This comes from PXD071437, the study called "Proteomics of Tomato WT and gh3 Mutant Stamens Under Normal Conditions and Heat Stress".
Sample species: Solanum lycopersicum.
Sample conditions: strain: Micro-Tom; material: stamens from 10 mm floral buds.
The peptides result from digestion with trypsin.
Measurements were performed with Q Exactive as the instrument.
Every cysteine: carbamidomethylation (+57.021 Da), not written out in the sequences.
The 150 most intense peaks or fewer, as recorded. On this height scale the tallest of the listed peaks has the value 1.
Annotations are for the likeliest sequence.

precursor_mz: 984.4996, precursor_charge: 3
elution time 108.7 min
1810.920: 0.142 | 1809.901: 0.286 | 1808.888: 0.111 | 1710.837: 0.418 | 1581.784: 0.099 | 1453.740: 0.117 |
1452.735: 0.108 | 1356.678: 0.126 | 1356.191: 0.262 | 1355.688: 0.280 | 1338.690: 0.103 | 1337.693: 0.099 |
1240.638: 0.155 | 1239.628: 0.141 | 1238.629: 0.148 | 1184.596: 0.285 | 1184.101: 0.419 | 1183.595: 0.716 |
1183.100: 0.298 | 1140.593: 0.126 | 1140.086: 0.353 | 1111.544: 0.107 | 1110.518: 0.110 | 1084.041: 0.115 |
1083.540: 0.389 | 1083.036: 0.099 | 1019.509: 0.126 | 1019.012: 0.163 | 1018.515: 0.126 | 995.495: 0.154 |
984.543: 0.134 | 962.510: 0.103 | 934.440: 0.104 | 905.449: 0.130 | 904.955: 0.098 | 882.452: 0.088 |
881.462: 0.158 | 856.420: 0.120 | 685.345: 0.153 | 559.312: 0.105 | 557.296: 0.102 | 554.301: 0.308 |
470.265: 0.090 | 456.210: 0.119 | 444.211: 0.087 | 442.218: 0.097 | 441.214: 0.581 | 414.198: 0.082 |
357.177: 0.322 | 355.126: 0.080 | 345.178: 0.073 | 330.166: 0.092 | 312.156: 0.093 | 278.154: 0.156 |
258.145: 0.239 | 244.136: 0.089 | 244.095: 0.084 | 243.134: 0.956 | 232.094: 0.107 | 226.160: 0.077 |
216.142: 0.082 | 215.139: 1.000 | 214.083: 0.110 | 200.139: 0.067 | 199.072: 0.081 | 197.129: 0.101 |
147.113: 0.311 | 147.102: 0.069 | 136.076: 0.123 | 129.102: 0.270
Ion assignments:
129.102	y1-H2O
136.076	immonium Y
147.113	y1
197.129	int(PV)
214.083	int(SSG-H2O)
215.139	a2
216.142	a2 13C
232.094	int(SSG)
243.134	b2
244.095	int(EN)
244.136	b2 13C
258.145	int(SGL)
278.154	y2
312.156	b3-H2O
330.166	b3
345.178	int(SSGL)
357.177	int(LEN)
441.214	y3
442.218	y3 13C
444.211	int(SLEN)
456.210	b5-H2O
470.265	int(LENI)
554.301	y4
685.345	y5
881.462	y7
904.955	y15^2
905.449	y15^2 13C
995.495	y8
1018.515	y17^2
1019.012	y17^2 13C
1019.509	y17^2 13C2
1083.036	y18^2
1183.100	y20^2
1183.595	y20^2 13C
1184.101	y20^2 13C2
1184.596	y20^2 13C3
1238.629	y10
1239.628	y10 13C
1240.638	y10 13C2
1337.693	y11
1338.690	y11 13C
1452.735	y12
1453.740	y12 13C
1808.888	y15
Sequence: LESSGLSLENIVEQDVKDNPVMIYMK
Certainty: 0.99
Runners-up: nothing close
PTMs: none | Mass error: +3.5 ppm | Explained intensity: 70% | Bond coverage: 16 of 25 | Source protein: Monothiol glutaredoxin-S15 (LOC101266646, A0A3Q7GZR2) | Taxon: Solanum lycopersicum | Residues the ladder does not order: L1-E2, S4-L6, S7-L8, N10-I11, V12-Q14, K17-D18, P20-V21